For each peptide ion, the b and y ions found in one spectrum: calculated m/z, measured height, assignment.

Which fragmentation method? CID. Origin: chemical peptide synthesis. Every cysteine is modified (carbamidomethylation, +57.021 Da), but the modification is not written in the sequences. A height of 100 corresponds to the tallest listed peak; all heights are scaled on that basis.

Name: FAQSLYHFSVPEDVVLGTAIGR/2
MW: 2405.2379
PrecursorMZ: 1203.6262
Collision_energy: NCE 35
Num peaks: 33
416.262 1 y4
517.309 1 y5
574.331 5 y6
687.415 5 y7
710.351 2 b6
786.483 5 y8
847.410 14 b7
848.954 9 y16(2+)
885.552 19 y9
930.486 2 y17(2+)
987.028 2 y18(2+)
994.478 21 b8
995.999 3 b18(2+)
1000.579 6 y10
1030.544 4 y19(2+)
1031.518 1 b19(2+)
1081.510 11 b9
1094.573 2 y20(2+)
1129.621 2 y11
1130.092 8 y21(2+)
1180.579 24 b10
1226.674 100 y12
1277.631 1 b11
1325.742 14 y13
1406.674 2 b12
1412.774 39 y14
1521.701 8 b13
1559.843 27 y15
1620.769 2 b14
1696.902 19 y16
1719.838 3 b15
1832.922 3 b16
1859.965 7 y17

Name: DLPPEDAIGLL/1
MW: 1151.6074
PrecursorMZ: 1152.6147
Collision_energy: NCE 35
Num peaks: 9
552.266 1 b5
667.293 1 b6
738.330 8 b7
827.451 2 y8
851.415 28 b8
908.436 12 b9
924.504 100 y9
1021.520 75 b10
1037.588 2 y10

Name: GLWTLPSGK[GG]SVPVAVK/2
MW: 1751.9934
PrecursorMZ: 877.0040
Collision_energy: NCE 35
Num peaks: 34
317.218 2 y3
357.192 1 b3
416.287 2 y4
458.240 7 b4
513.340 16 y5
543.319 5 y10(2+)
571.324 10 b5
591.846 15 y11(2+)
612.408 4 y6
648.388 10 y12(2+)
668.377 2 b6
669.364 2 b12(2+)
698.912 3 y13(2+)
699.440 9 y7
718.898 3 b13(2+)
754.417 5 b14(2+)
755.409 4 b7
791.951 10 y14(2+)
803.951 3 b15(2+)
812.430 5 b8
848.493 14 y15(2+)
941.578 2 y8
998.599 6 y9
1054.568 2 b9
1085.631 3 y10
1141.600 1 b10
1182.684 100 y11
1240.668 11 b11
1295.768 5 y12
1337.721 1 b12
1396.816 3 y13
1436.790 3 b13
1507.827 2 b14
1606.895 2 b15

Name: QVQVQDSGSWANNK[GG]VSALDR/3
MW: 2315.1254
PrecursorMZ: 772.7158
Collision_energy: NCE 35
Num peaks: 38
228.134 3 b2
290.146 9 y2
356.193 9 b3
403.230 19 y3
451.756 12 y7(2+)
455.261 9 b4
474.267 19 y4
508.778 19 y8(2+)
561.299 96 y5
565.799 36 y9(2+)
583.320 4 b5
601.318 27 y10(2+)
660.367 66 y6
694.357 24 y11(2+)
698.347 14 b6
737.873 10 y12(2+)
766.384 2 y13(2+)
785.379 1 b7
809.900 49 y14(2+)
828.890 4 b14(2+)
842.400 2 b8
867.414 57 y15(2+)
878.424 4 b15(2+)
902.505 9 y7
929.432 5 b9
931.443 58 y16(2+)
980.977 47 y17(2+)
1014.001 3 b18(2+)
1016.548 7 y8
1045.006 100 y18(2+)
1071.514 4 b19(2+)
1094.541 2 y19(2+)
1115.512 2 b10
1130.591 13 y9
1186.549 3 b11
1201.628 6 y10
1387.708 1 y11
1414.635 3 b13

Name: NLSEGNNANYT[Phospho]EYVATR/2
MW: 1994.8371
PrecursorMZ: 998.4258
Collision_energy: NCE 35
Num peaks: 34
347.204 83 y3
444.209 5 b4
446.272 50 y4
501.230 3 b5
541.731 4 y8(2+)
598.753 5 y9(2+)
609.336 68 y5
615.273 9 b6
634.271 3 y10(2+)
691.293 8 y11(2+)
729.316 10 b7
738.378 27 y6
748.314 5 y12(2+)
776.825 12 y13(2+)
800.353 24 b8
841.346 24 y14(2+)
884.862 100 y15(2+)
914.396 13 b9
919.392 36 y7
941.404 44 y16(2+)
1077.460 15 b10
1082.455 36 y8
1196.498 75 y9
1267.535 45 y10
1381.578 24 y11
1387.516 7 b12
1495.621 9 y12
1550.579 9 b13
1552.643 42 y13
1649.648 22 b14
1681.685 3 y14
1720.685 3 b15
1768.717 8 y15
1821.733 4 b16

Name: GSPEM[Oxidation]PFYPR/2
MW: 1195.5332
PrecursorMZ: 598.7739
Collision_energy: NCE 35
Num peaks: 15
175.119 2 y1
272.172 20 y2
371.156 7 b4
413.699 3 y6(2+)
435.235 13 y3
518.192 22 b5
526.747 100 y8(2+)
570.263 35 y9(2+)
582.303 4 y4
679.356 66 y5
762.313 6 b7
826.392 14 y6
925.376 13 b8
955.434 3 y7
1052.487 1 y8

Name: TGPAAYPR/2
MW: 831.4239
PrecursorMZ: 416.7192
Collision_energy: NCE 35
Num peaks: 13
159.076 1 b2
175.119 3 y1
256.129 1 b3
272.172 4 y2
327.166 4 b4
337.685 100 y6(2+)
366.195 5 y7(2+)
398.203 11 b5
435.235 17 y3
506.272 10 y4
561.267 2 b6
577.309 3 y5
674.362 4 y6

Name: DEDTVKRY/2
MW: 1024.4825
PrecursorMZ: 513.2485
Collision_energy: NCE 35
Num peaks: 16
182.081 3 y1
245.077 19 b2
283.176 3 y4(2+)
333.700 19 y5(2+)
338.182 19 y2
360.104 12 b3
391.214 58 y6(2+)
422.712 24 b7(2+)
455.735 100 y7(2+)
461.151 16 b4
466.277 33 y3
560.220 2 b5
565.346 21 y4
666.393 26 y5
781.420 26 y6
844.416 2 b7

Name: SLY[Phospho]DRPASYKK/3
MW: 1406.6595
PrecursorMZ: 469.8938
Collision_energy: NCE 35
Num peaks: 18
147.113 3 y1
201.123 16 b2
347.200 4 y6(2+)
358.144 6 b5(2+)
406.671 1 b6(2+)
425.251 14 y7(2+)
438.271 1 y3
442.189 1 b7(2+)
444.153 5 b3
482.764 17 y8(2+)
525.303 2 y4
559.180 2 b4
604.279 100 y9(2+)
631.284 13 b10(2+)
660.821 12 y10(2+)
693.393 5 y6
715.281 3 b5
1133.466 2 b9

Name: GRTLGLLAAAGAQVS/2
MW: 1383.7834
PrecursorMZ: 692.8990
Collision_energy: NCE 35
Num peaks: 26
315.178 3 b3
333.177 3 y3
356.229 6 b7(2+)
427.266 5 b9(2+)
428.262 4 b4
461.235 5 y5
462.785 2 b10(2+)
485.283 1 b5
491.296 4 b11(2+)
526.814 5 b12(2+)
532.273 15 y6
590.844 31 b13(2+)
598.367 12 b6
603.310 12 y7
640.378 100 b14(2+)
664.388 23 y14(2+)
674.347 13 y8
711.451 18 b7
782.488 22 b8
787.431 7 y9
853.525 27 b9
924.562 31 b10
957.536 2 y11
981.584 5 b11
1052.621 15 b12
1180.680 8 b13

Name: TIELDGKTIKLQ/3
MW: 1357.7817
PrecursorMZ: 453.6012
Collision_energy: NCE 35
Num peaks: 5
215.139 7 b2
394.255 8 y7(2+)
508.311 4 y9(2+)
572.832 100 y10(2+)
629.314 2 b6

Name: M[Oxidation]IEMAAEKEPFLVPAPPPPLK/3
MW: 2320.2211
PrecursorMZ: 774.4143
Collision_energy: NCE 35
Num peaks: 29
324.708 4 y6(2+)
408.753 14 y8(2+)
454.302 2 y4
458.287 2 y9(2+)
551.355 2 y5
573.762 2 b10(2+)
588.363 2 y11(2+)
592.247 4 b5
636.889 3 y12(2+)
647.296 1 b11(2+)
648.408 11 y6
663.284 2 b6
701.411 1 y13(2+)
703.838 20 b12(2+)
719.445 2 y7
753.373 100 b13(2+)
765.458 16 y14(2+)
792.327 3 b7
801.899 1 b14(2+)
816.498 66 y8
829.979 1 y15(2+)
837.417 4 b15(2+)
865.498 1 y16(2+)
915.566 4 y9
982.997 1 b18(2+)
1031.058 2 y19(2+)
1049.464 2 b9
1087.600 2 y20(2+)
1505.738 7 b13

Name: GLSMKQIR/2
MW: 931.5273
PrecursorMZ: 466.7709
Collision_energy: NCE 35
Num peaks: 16
171.113 7 b2
175.119 7 y1
258.145 12 b3
259.144 1 b5(2+)
272.682 5 y4(2+)
288.203 8 y2
338.202 8 y5(2+)
381.718 100 y6(2+)
389.185 1 b4
416.262 34 y3
438.260 10 y7(2+)
544.357 42 y4
645.339 3 b6
675.397 23 y5
758.423 5 b7
762.429 39 y6